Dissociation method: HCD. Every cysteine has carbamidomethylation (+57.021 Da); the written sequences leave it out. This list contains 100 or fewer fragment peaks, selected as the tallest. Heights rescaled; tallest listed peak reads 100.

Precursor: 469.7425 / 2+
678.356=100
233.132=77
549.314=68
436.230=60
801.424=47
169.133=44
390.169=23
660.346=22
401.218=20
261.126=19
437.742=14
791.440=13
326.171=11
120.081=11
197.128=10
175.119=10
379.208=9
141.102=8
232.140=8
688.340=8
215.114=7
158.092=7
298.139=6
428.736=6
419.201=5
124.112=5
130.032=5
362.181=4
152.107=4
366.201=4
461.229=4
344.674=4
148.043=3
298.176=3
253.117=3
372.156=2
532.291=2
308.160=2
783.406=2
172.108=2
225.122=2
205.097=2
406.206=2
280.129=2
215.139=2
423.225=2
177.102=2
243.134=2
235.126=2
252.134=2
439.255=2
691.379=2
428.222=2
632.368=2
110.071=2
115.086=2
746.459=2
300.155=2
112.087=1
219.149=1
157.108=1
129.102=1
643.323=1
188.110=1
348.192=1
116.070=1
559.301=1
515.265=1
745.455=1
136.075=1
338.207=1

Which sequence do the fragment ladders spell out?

Precursor (2+) at m/z 469.7425: neutral mass 937.470 Da.

y ions, from the C-terminus, starting at water plus a proton (19.018):
y1 175.119: +156.101 = R
y2 232.140: +57.021 = G
y3 379.208: +147.068 = F
y4 436.230: +57.022 = G
y5 549.314: +113.084 = L/I
y6 678.356: +129.042 = E
y7 791.440: +113.084 = L/I
Beyond the last y ion, up to the whole peptide (MH+): 147.04 = M(+15.99)

b ions read from the N-terminal end; the starting point is a proton (1.007):
b2 261.126: +260.119 = a gap that fits L/I + M(+15.99), or P + Y (order open)
b3 390.169: +129.043 = E

The spectrum matches M[+15.9949]IELGFGR, whose calculated mass is 937.469 Da. The ladders do not distinguish L from I.

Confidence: 99%
Fragment ions: 175.119 y(1), 232.140 y(2), 379.208 y(3), 436.230 y(4), 549.314 y(5), 678.356 y(6), 791.440 y(7), 261.126 b(2), 390.169 b(3), 157.108 y(1)-H2O, 158.092 y(1)-NH3, 215.114 y(2)-NH3, 419.201 y(4)-NH3, 532.291 y(5)-NH3, 660.346 y(6)-H2O, 197.128 b(2)-CH4SO, 326.171 b(3)-CH4SO, 372.156 b(3)-H2O, 439.255 b(4)-CH4SO, 233.132 a(2), 437.742 precursor-CH4SO++, 461.229 precursor-NH3++, 177.102 internal-GF-CO, 205.097 internal-GF, 215.139 internal-IE-CO, 225.122 internal-IE-H2O, 243.134 internal-IE, 300.155 internal-ELG, 112.087 immonium R-NH3, 120.081 immonium F